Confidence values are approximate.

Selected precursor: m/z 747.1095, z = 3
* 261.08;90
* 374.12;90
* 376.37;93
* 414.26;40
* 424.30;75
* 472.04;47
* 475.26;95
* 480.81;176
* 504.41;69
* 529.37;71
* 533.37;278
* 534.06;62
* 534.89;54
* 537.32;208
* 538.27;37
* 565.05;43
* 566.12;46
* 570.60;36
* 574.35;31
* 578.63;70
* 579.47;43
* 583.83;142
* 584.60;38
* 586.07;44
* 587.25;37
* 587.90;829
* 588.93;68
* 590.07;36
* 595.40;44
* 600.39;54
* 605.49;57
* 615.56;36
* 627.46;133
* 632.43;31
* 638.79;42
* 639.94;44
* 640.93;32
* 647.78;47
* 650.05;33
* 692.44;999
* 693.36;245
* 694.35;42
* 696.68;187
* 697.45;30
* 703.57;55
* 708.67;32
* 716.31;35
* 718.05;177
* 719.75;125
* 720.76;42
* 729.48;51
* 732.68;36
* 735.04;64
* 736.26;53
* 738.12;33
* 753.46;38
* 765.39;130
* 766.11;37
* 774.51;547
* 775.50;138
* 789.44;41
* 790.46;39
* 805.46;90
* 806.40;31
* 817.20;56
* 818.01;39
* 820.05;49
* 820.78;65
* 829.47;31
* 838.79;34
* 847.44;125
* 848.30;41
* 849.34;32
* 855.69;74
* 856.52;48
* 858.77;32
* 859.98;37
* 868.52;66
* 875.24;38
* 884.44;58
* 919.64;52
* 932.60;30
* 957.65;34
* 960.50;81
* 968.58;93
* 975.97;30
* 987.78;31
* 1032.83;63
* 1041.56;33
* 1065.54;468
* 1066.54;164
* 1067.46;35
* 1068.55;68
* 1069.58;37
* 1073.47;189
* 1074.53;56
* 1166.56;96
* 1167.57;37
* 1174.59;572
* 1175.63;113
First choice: [+229.1629]-ALSQAM[+15.9949]LLTPYLPPPLLR - secure
Monoisotopic mass: 2238.3013 Da
Precursor error: +2.4 ppm
Matched intensity: 64%
Bonds covered: 9 of 17
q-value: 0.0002
Protein: LETM1 domain-containing protein 1 (Letmd1, Q924L1)
Order not shown by the fragments: A1-L2, S3-M6, P14-R18
Fragment matches: 414.26 = b2, 480.81 = b7(2+), 533.37 = y9(2+), 537.32 = b8(2+), 583.83 = y10(2+), 587.90 = b9(2+), 595.40 = y5, 627.46 = b10-H2O(2+), 692.44 = y6, 693.36 = y6 M+1, 696.68 = y12(2+), 718.05 = b11(2+), 765.39 = b12-H2O(2+), 774.51 = b12(2+), 805.46 = y7, 806.40 = y7 M+1, 847.44 = b6, 848.30 = b6 M+1, 960.50 = b7, 968.58 = y8, 1065.54 = y9, 1066.54 = y9 M+1, 1073.47 = b8, 1074.53 = b8 M+1, 1166.56 = y10, 1167.57 = y10 M+1, 1174.59 = b9, 1175.63 = b9 M+1

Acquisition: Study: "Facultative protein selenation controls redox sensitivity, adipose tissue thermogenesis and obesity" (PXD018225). Species of origin: Mus musculus. Protease for the digest: trypsin. For these measurements the instrument was LTQ Orbitrap Velos and fragmentation was done by CID. Low-resolution MS/MS; allow 0.5 m/z on fragment masses.